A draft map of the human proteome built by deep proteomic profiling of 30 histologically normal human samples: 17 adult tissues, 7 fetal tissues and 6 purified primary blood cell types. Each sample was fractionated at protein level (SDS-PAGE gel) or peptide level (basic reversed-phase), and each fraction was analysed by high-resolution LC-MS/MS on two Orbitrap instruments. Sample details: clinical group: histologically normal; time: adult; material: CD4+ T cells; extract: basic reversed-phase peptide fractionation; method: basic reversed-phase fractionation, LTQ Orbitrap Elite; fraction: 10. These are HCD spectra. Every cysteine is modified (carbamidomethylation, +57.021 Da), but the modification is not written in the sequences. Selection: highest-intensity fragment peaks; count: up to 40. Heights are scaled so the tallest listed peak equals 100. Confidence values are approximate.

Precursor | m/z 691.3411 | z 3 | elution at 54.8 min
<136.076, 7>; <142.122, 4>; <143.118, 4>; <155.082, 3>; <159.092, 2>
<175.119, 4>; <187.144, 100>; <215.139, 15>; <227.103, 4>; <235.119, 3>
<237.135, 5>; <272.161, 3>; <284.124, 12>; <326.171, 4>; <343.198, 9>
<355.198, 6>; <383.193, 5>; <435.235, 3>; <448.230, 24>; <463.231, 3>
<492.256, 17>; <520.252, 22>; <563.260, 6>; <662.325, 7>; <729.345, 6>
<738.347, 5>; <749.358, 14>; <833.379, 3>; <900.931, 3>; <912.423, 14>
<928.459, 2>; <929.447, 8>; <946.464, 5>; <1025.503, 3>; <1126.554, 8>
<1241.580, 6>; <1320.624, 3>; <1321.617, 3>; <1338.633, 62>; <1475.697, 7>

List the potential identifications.
TLGPEVHPDTIYSVDWSR, probability 0.99

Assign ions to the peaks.
- Y immonium, 136.076
- internal GP, 155.082
- W immonium, 159.092
- y1, 175.119
- a2, 187.144
- b2, 215.139
- internal PE, 227.103
- internal HP, 235.119
- internal VH, 237.135
- b3, 272.161
- internal GPE, 284.124
- internal PEV, 326.171
- internal GPEV, 383.193
- y3, 448.230
- internal PEVH, 463.231
- y4, 563.260
- y5, 662.325
- y12-H2O²⁺, 729.345
- y12²⁺, 738.347
- y6, 749.358
- y15²⁺, 900.931
- y7, 912.423
- b9-H2O, 928.459
- y16²⁺, 929.447
- b9, 946.464
- y8, 1025.503
- y9, 1126.554
- y10, 1241.580
- y11-H2O, 1320.624
- y11-NH3, 1321.617
- y11, 1338.633
- y12, 1475.697

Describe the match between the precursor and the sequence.
Taking 691.3410 as the calculated m/z, the error equals +0.2 ppm.